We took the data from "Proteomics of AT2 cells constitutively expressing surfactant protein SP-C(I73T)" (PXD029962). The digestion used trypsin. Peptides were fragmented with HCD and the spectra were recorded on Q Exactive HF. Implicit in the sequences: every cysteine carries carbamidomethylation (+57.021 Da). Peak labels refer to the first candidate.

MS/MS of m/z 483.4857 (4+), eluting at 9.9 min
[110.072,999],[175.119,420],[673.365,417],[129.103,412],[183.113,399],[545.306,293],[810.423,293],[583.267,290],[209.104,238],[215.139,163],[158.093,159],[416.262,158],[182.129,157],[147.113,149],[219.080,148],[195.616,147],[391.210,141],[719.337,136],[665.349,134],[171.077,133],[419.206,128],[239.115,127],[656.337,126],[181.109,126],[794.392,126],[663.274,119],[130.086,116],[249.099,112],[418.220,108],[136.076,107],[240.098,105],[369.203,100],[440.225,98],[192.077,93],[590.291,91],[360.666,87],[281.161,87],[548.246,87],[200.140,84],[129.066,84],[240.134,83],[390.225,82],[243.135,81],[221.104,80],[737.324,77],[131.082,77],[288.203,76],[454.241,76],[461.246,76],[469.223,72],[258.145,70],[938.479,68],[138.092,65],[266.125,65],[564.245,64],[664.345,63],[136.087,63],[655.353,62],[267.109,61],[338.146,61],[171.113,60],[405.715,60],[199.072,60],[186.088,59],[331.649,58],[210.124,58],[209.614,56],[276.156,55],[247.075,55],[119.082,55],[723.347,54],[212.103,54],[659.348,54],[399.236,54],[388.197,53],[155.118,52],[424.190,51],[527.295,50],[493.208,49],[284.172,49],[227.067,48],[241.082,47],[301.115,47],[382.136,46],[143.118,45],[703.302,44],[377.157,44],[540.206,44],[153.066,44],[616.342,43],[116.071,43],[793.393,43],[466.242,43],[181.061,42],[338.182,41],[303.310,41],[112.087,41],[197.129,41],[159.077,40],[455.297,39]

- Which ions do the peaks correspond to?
  y1 +R 175.12
y2 +L 288.20
y3 +Q 416.26
y4 +E 545.31
y5 +Q 673.37
y6 +H 810.42
y6^2 405.72
y7 +Q 938.48
b7 737.32
y1-NH3 158.09
y3-NH3 399.24
y4-H2O 527.30
y5-H2O 655.35
y5-NH3 656.34
y6-NH3 793.39
b2-H2O 210.12
b3-H2O 281.16
b4-H2O 418.22
b4-NH3 419.21
b4-H2O^2 209.61
b5-NH3 548.25
b6-NH3 663.27
b6-H2O^2 331.65
b8-H2O^2 424.19
a2 200.14
int. DGQ 301.12
int. AHE 338.15
int. HED 382.14
H immonium 110.07
R-NH3 immonium 112.09

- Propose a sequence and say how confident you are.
  QVAHEDGQQQHQEQLR
Est. probability: 99%

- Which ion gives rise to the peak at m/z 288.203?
  The m/z 288.203 peak is y2, meaning the last 2 residues (LR), charge 1+.

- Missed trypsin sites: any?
  None.

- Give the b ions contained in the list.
  b7.